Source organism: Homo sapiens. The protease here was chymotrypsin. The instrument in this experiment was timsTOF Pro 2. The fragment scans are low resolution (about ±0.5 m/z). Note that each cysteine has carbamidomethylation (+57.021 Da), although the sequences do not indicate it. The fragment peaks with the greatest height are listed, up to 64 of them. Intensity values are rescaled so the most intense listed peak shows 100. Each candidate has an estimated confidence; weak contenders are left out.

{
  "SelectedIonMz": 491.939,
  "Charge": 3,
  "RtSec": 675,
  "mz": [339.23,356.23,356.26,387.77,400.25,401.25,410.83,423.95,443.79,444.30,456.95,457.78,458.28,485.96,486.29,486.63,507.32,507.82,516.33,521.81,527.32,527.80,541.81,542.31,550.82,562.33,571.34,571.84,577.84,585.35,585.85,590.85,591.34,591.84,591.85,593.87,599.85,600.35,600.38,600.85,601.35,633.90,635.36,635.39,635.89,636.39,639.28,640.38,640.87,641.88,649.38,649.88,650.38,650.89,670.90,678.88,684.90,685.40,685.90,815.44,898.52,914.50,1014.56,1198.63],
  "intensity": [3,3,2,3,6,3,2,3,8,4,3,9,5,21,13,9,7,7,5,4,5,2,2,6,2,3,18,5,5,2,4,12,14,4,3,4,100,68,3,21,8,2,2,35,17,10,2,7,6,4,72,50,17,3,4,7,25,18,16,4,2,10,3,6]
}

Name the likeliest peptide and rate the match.
VGSKTREGVVQGVAS, 99%

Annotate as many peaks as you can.
b9²⁺ 457.78, parent-H2O³⁺ 485.96, b10²⁺ 507.32, y6-H2O 542.31, b11²⁺ 571.34, b12-H2O²⁺ 590.85, b12²⁺ 599.85, b13²⁺ 649.38, b14²⁺ 684.90, b8 815.44, b9 914.50, b12 1198.63

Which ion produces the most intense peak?
At m/z 599.85 the ion is b12²⁺, which denotes the first 12 residues (VGSKTREGVVQG), charge 2+.